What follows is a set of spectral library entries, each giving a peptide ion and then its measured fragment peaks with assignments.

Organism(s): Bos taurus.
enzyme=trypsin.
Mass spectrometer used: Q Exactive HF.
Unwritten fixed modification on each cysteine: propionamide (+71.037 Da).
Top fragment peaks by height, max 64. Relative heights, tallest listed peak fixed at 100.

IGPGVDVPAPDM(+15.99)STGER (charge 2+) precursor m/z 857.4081
1390.590 6
1290.564 15 "y12"
1246.543 8
1226.562 9 "y12-CH4SO"
1182.541 7
1175.533 13 "y11"
1117.500 17
1111.539 6 "y11-CH4SO"
1076.465 100 "y10"
1053.501 8
1012.467 47 "y10-CH4SO"
979.409 5 "y9"
970.429 17
908.380 13 "y8"
906.425 9
855.396 19
825.332 33
824.834 29
815.828 9
792.834 34
791.406 8
783.827 11
772.360 9 "y15 2+"
760.831 8
740.359 5 "y15-CH4SO 2+"
708.332 7
696.296 8 "y6"
695.796 5
638.350 8 "b7"
620.342 6 "b7-H2O"
610.356 9 "a7"
579.291 9
578.160 8
539.283 5 "b6"
525.265 6
521.273 14 "b6-H2O"
514.158 7
468.244 12 "int(PGVDV)"
467.124 6
450.245 9
449.114 7
440.251 6
426.197 11
424.255 7 "b5"
408.186 8
396.260 11 "a5"
385.117 7
380.094 18
369.177 23 "int(PGVD)"
362.083 6
351.165 5
323.171 5
323.073 18
316.095 8
311.171 10 "int(GPGV)"
283.176 9
259.073 9
254.149 7 "int(PGV)"
231.079 9
226.154 5
212.976 6
176.037 10
175.119 19 "y1"
172.108 6
ID confidence: 99%

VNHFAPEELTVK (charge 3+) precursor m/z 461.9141
1082.842 20
949.116 21
850.457 25
816.448 33
815.444 29 "y7"
718.404 29
700.388 25 "y6-H2O"
670.848 18
589.353 36 "y5"
569.282 63 "b5"
552.261 37
498.244 32 "b4"
470.218 18
460.313 22 "y4"
429.090 37
408.229 59 "y7 2+"
399.225 24 "y7-H2O 2+"
359.027 69
356.140 24
351.177 44 "b3"
347.228 39 "y3"
333.670 29 "b6 2+"
303.565 35
271.147 96
246.181 20 "y2"
246.133 25
227.101 25 "int(PE)"
215.139 27 "int(LT)"
203.120 19
201.124 24 "int(TV)"
187.144 53 "int(LT-CO)"
181.053 16
175.119 44
173.129 25 "int(TV-CO)"
171.113 18
155.119 21
147.112 70 "y1"
143.118 21
136.075 31
130.086 49 "y1-NH3"
129.102 94 "y1-H2O"
120.081 100 "immonium F"
116.001 16
110.072 60 "immonium H"
102.055 32 "immonium E"
ID confidence: 99%